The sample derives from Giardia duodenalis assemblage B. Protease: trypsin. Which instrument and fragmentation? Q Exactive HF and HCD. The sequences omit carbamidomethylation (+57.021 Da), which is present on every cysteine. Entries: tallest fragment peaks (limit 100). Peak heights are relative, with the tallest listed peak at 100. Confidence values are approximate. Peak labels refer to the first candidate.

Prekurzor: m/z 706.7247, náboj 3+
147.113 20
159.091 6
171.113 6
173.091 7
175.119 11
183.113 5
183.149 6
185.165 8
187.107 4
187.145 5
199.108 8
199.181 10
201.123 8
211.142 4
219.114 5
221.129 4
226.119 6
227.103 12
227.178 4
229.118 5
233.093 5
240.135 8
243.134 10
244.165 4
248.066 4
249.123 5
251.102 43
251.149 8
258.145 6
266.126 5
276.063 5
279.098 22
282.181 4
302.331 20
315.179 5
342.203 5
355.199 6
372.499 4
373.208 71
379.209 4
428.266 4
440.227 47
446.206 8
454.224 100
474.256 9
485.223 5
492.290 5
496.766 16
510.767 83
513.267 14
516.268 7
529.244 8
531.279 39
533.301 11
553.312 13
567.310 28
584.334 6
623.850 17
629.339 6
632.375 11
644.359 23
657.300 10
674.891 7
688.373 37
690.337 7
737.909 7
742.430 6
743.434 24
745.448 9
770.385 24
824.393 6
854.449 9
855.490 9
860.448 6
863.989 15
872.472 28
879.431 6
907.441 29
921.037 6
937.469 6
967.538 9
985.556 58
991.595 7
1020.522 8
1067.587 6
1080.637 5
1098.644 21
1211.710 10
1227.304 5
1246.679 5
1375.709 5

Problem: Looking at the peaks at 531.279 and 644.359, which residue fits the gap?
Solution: The gap is 113.080, which matches leucine or isoleucine (L/I), residue mass 113.084.

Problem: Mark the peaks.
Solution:
y1	147.113
internal LG	171.113
y3++	187.107
internal TP	199.108
internal PE	227.103
y4-NH3++	229.118
internal LE	243.134
a2	251.102
internal IH	251.149
y2-H2O	258.145
internal HQ	266.126
b2	279.098
internal LEV	342.203
y3-H2O	355.199
y3	373.208
internal IHQ	379.209
b7++	454.224
y4	474.256
internal IHQL	492.290
b8++	510.767
y5-H2O	513.267
internal HQLH	516.268
b4	529.244
y5	531.279
b9++	567.310
b10++	623.850
y6	644.359
b5	657.300
y12++	674.891
b11++	688.373
b12++	737.909
y7	743.434
b6	770.385
y15-NH3++	855.490
y15++	863.989
y8	872.472
b7	907.441
y9-H2O	967.538
y9	985.556
b8	1020.522
y10-H2O	1080.637
y10	1098.644
y11	1211.710
b10	1246.679

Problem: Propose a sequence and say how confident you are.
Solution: DYIHQLHLILEVLGTPEK
How sure: near certain
Next best: none close